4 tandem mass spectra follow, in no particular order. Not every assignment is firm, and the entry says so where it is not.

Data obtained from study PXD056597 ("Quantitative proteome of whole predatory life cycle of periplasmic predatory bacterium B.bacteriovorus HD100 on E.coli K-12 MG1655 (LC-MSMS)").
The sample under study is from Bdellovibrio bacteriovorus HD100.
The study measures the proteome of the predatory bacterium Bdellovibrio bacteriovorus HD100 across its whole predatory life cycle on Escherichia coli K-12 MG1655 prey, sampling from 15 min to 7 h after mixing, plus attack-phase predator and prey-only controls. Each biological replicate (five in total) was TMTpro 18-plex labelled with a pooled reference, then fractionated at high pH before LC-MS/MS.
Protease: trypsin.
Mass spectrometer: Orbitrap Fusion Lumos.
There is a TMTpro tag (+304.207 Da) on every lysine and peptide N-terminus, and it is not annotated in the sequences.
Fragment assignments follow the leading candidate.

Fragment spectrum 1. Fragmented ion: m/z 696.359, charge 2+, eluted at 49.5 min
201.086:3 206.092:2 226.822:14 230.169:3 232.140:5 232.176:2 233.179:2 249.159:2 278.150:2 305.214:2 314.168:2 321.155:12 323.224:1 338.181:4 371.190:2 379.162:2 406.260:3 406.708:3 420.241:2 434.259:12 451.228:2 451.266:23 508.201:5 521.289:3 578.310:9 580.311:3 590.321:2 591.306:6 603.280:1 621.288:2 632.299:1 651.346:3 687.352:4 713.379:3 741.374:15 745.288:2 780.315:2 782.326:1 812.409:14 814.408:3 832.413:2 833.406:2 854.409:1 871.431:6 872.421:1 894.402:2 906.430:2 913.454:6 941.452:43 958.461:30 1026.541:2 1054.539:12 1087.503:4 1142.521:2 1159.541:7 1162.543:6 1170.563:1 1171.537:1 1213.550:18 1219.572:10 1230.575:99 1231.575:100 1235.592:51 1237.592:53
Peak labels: intact tag 305.214, internal-AEI 314.168, y2-NH3 321.155, y2 338.181, internal-SGYA 379.162, a1 406.260, b1 434.259, y3 451.266, b2 521.289, b3 578.310, y4 580.311, y5 651.346, p-H2O++ 687.352, a4 713.379, b4 741.374, b5 812.409, y6 814.408, y7-NH3 854.409, y7 871.431, a6 913.454, b6 941.452, y8 958.461, a7 1026.541, b7 1054.539
Possible peptides:
1. ESGYAEIYR (0.99)
Molecular formula: C56[13C]7H95N13[15N]2O20
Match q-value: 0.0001

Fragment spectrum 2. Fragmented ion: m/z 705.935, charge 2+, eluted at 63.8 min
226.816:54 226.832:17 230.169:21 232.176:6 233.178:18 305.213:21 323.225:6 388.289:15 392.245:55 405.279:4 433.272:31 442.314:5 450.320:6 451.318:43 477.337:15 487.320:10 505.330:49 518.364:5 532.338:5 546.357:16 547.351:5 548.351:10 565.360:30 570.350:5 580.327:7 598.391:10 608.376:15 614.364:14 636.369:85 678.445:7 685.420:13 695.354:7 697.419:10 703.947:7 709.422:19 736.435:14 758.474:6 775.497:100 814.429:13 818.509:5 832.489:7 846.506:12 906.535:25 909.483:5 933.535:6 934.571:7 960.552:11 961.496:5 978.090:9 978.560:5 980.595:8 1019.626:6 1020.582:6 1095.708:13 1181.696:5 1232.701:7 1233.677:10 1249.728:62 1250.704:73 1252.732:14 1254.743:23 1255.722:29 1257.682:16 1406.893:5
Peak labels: intact tag 305.213, b1 392.245, y1 451.318, a2 477.337, b2-H2O 487.320, b2 505.330, y2-H2O 547.351, y2 565.360, a3 608.376, b3 636.369, y3 678.445, p-NH3++ 697.419, y4-NH3 758.474, y4 775.497, a5 818.509, b5 846.506, y5 906.535, b6 960.552, y6 1019.626
Possible peptides:
1. SIMPINK (0.75)
2. SIMPLNK (0.20)

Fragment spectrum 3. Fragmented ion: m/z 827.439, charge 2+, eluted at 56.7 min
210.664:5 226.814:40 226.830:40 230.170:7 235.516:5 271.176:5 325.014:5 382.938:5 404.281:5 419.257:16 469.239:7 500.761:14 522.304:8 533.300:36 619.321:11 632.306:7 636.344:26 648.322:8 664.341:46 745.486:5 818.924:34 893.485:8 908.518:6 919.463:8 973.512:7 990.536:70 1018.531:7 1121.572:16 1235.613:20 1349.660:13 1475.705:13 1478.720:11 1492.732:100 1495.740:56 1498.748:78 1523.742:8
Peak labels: y2-NH3 271.176, b1 419.257, internal-PGTVN 469.239, y4 522.304, b2 533.300, y5-NH3 619.321, internal-PGTVNY 632.306, y5 636.344, b3 664.341, p-NH3++ 818.924, y8 893.485, b6 919.463, y9-NH3 973.512, y9 990.536, b7 1018.531, y10 1121.572, y11 1235.613
Possible peptides:
1. NNMPGTVNYALR (0.99)
Molecular formula: C65[13C]7H117N19[15N]2O21S
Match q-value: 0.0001

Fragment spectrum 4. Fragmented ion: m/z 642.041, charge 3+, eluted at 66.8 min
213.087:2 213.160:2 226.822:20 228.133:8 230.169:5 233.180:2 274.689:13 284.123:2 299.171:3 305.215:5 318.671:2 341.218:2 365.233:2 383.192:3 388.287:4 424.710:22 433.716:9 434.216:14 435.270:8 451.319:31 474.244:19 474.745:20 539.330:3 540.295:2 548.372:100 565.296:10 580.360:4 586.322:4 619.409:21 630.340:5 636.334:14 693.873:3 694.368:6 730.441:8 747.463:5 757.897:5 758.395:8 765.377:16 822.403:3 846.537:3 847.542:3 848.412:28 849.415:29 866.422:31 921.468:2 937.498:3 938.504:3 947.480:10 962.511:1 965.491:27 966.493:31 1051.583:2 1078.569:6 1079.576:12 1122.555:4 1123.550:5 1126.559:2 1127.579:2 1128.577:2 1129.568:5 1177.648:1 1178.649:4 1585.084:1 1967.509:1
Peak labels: internal-VI 213.160, internal-VQ 228.133, y2++ 274.689, internal-VQA 299.171, intact tag 305.215, internal-IVQ 341.218, y1 451.319, y2 548.372, b2 565.296, y3 619.409, b3 636.334, y4-NH3 730.441, y4 747.463, b4 765.377, y5 846.537, y5 M+1 847.542, b5-H2O 848.412, b5-H2O M+1 849.415, b5 866.422, a6 937.498, b6-H2O 947.480, b6 965.491, b6 M+1 966.493, b7 1078.569, b8 1177.648
Possible peptides:
1. MEAETVIVQAPK (0.99)
Molecular formula: C73[13C]14H148N16[15N]4O25S
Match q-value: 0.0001